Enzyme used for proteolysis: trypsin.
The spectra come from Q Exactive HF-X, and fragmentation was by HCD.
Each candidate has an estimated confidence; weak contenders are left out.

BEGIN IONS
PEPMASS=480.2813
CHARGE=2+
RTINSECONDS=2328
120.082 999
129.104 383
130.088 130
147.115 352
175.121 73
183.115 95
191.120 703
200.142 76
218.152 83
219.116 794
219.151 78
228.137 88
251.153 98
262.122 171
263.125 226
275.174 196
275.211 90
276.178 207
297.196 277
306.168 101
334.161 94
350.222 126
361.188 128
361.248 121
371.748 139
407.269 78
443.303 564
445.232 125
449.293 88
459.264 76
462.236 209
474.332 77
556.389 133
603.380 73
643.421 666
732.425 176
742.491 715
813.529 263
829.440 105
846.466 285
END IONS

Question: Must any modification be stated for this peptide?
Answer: No modification to report.

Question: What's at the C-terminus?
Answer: It is lysine (K).

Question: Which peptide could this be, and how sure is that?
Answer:
* INEEITIK - 99%

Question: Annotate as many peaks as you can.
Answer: 129.104 -> y1-H2O, 130.088 -> y1-NH3, 147.115 -> y1, 200.142 -> a2, 228.137 -> b2, 361.248 -> y3, 474.332 -> y4, 603.380 -> y5, 732.425 -> y6, 829.440 -> y7-NH3, 846.466 -> y7
Likely co-fragmented peptide: FAVSLPAKK (2+), giving 219.116 -> b2, 275.211 -> y2, 443.303 -> y4, 556.389 -> y5, 643.421 -> y6, 742.491 -> y7, 813.529 -> y8